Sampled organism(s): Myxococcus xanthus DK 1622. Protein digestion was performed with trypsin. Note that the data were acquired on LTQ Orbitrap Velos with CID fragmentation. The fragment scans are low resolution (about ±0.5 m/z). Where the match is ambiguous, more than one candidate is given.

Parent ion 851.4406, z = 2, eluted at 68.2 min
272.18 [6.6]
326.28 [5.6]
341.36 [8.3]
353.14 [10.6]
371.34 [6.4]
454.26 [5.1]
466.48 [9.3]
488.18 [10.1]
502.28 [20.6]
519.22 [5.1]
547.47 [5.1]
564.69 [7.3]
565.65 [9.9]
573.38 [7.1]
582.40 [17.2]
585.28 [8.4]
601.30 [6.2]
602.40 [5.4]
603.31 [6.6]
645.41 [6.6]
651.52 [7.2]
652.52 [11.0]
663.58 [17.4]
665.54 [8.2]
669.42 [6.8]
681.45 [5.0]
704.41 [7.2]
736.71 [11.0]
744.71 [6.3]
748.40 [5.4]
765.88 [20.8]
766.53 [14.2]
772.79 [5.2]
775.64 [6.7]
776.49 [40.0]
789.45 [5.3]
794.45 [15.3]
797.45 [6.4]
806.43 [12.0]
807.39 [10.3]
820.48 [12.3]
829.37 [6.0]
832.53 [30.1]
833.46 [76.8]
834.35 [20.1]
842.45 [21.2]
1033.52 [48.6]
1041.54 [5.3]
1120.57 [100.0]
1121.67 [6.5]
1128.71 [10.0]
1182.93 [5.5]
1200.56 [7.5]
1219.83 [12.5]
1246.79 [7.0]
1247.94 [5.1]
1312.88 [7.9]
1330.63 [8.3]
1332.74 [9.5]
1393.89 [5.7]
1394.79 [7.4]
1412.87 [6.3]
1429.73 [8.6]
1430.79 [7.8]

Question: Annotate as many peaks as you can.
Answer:
mz,ion
502.28,y4+
603.31,y5+ +T
704.41,y6+ +T
1033.52,y9+ +PMT
1120.57,y10+ +S
1332.74,y12+ +LV
582.40,b5+
669.42,b6+ +S
766.53,b7+ +P
1200.56,b11+
585.28,y5-H2O+
353.14,b3-NH3+
651.52,b6-H2O+
652.52,b6-NH3+
748.40,b7-H2O+
842.45,precursor-H2O++
1121.67,y10+ isotope

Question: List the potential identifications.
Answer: {"QLQLVSPMTTTPETR": "99%"}

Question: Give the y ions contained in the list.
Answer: y4, y5, y6, y9, y10 and y12.

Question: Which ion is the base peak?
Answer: The identity of the m/z 1120.57 peak is y10+: the last 10 residues (SPMTTTPETR), charge 1+.